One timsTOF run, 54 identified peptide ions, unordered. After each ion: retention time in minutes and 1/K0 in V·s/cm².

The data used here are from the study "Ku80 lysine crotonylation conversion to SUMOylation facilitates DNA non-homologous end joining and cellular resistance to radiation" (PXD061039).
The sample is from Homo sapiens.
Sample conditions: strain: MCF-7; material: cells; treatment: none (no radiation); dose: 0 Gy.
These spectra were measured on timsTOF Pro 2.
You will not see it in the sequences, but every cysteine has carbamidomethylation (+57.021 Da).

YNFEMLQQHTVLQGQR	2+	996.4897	40.9	1.198
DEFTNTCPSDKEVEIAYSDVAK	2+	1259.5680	45.1	1.321
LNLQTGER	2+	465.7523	8.9	0.812
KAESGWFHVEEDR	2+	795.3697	16.9	1.030
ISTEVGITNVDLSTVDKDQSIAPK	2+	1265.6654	49.7	1.351
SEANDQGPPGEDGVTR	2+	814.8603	7.8	1.004
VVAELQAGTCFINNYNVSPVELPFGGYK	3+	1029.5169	80.2	1.052
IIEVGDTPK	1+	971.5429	14.7	1.133
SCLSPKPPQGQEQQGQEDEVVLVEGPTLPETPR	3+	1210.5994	49.2	1.115
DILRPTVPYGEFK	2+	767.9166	44.9	1.055
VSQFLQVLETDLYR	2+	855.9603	78.7	1.123
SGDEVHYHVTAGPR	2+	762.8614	6.7	1.037
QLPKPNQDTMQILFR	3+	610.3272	47.7	0.852
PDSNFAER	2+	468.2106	5.8	0.803
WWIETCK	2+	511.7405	35.3	0.850
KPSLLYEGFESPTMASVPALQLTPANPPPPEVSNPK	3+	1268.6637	74.4	1.140
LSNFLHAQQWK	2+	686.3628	27.1	1.006
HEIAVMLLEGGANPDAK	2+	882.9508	42.7	1.117
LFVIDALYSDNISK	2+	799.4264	70.7	1.059
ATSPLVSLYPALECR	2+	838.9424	61.4	1.093
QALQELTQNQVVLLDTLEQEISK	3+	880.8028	84.7	0.995
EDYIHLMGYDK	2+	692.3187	36.9	0.999
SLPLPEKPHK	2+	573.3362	7.7	0.892
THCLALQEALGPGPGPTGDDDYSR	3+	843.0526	38.5	0.970
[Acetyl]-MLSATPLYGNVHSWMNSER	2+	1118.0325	74.0	1.254
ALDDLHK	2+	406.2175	3.7	0.765
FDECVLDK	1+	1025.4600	20.9	1.155
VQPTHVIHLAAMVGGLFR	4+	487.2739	61.8	0.803
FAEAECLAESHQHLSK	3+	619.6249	13.7	0.894
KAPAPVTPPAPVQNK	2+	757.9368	11.2	1.019
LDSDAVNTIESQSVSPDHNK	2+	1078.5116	26.6	1.199
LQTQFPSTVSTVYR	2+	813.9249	39.5	1.065
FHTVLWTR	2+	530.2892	24.5	0.871
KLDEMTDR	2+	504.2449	3.3	0.845
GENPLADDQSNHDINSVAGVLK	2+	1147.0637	43.5	1.273
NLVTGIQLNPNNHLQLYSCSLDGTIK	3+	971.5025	63.6	1.046
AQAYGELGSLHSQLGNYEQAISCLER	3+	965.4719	65.7	1.023
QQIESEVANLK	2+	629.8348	23.3	0.975
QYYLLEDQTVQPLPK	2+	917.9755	51.7	1.136
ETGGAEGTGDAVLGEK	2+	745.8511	13.7	0.998
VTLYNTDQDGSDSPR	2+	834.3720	16.3	1.112
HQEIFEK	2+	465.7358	3.4	0.832
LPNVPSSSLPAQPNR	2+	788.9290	29.7	1.039
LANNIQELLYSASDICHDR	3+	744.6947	64.4	1.012
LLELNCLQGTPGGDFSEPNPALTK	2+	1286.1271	63.3	1.340
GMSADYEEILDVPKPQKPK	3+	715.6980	38.9	0.910
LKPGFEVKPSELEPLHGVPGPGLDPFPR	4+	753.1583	61.1	1.008
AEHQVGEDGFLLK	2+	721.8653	25.0	1.009
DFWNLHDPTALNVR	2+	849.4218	56.4	1.089
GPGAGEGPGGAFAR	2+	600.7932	11.6	0.897
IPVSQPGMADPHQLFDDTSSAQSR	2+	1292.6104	44.2	1.309
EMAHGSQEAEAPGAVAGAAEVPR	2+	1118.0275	21.9	1.215
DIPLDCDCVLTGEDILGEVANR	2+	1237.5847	79.5	1.295
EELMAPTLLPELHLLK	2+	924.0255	77.2	1.169